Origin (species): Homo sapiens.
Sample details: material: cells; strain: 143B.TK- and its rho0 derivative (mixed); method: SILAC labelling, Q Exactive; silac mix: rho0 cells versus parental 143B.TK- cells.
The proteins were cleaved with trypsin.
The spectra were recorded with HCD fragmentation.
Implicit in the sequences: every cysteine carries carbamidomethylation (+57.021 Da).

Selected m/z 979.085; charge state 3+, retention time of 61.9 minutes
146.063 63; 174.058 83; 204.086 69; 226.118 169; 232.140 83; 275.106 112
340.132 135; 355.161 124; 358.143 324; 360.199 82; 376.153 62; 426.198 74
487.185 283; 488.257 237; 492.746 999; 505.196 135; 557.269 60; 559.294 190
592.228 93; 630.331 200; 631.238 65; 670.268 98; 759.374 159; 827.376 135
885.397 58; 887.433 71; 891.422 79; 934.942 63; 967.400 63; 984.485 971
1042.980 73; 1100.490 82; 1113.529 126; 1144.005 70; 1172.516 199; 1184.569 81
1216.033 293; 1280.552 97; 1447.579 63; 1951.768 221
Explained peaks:
mz,ion
232.140,y2 +GR
360.199,y3 +Q
488.257,y5 +GA
559.294,y6 +A
630.331,y7 +A
759.374,y8 +E
887.433,y9 +Q
984.485,y10 +P
492.746,y10++
1113.529,y11 +E
557.269,y11++
1184.569,y12 +A
827.376,y16++
891.422,y17++ +K
934.942,y18++ +S
1042.980,y20++ +SE
1100.490,y21++ +D
1144.005,y22++ +S
1172.516,y23++ +G
1216.033,y24++ +S
1280.552,y25++ +E
174.058,b1 +(+42.01)-M
275.106,b2 +T
376.153,b3 +T
505.196,b4 +E
592.228,b5 +S
1951.768,b18
358.143,b3-H2O
487.185,b4-H2O
631.238,b6-H2O
146.063,a1
226.118,int(PQ)
355.161,int(EPQ)
426.198,int(AEPQ)
670.268,int(PDQEAE)
Assignment: (+42.01)-MTTESGSDSESKPDQEAEPQEAAGAQGR (confidence 99%)
Modifications: acetylation on the N-terminus
Matched intensity: 94%
Source protein: Band 4.1-like protein 3 (EPB41L3, Q9Y2J2)
Location: 1-28
Protein's organism: Homo sapiens
Neutral mass: 2934.233 Da
Residues whose order the peaks leave open: S9-E10, P13-E16, G24-A25, G27-R28